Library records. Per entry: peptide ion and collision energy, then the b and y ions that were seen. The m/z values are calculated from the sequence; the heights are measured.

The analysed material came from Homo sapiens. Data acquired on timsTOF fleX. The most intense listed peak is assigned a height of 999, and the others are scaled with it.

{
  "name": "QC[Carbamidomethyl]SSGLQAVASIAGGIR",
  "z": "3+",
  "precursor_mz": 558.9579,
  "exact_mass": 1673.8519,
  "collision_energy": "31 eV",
  "msms": [[744.436, 999, "y8"], [832.362, 533, "b8"], [843.505, 511, "y9"], [914.542, 111, "y10"], [931.430, 644, "b9"]]
}

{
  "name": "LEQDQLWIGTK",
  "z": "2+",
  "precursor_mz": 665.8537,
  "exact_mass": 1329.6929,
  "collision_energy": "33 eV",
  "msms": [[845.488, 379, "y7"], [913.441, 190, "b7"], [960.515, 827, "y8"], [1026.526, 448, "b8"], [1083.547, 190, "b9"], [1088.573, 999, "y9"], [1217.616, 465, "y10"]]
}

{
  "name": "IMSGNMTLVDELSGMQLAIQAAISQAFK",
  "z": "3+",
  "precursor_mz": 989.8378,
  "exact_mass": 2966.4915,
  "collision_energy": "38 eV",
  "msms": [[947.469, 426, "b9"], [963.526, 536, "y9"], [1076.610, 407, "y10"], [1117.099, 999, "y21²⁺"]]
}

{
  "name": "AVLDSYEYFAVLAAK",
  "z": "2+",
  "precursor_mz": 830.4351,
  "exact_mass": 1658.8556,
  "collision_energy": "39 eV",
  "msms": [[486.256, 646, "b5"], [882.508, 282, "y8"], [941.425, 588, "b8"], [1011.551, 999, "y9"], [1088.494, 153, "b9"], [1174.614, 540, "y10"]]
}

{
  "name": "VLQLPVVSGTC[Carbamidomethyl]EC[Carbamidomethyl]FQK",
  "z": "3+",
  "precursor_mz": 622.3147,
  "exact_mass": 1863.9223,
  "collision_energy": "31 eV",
  "msms": [[836.524, 130, "b8"], [871.344, 818, "y6"], [893.545, 130, "b9"], [972.391, 688, "y7"], [1029.413, 999, "y8"], [1116.445, 363, "y9"]]
}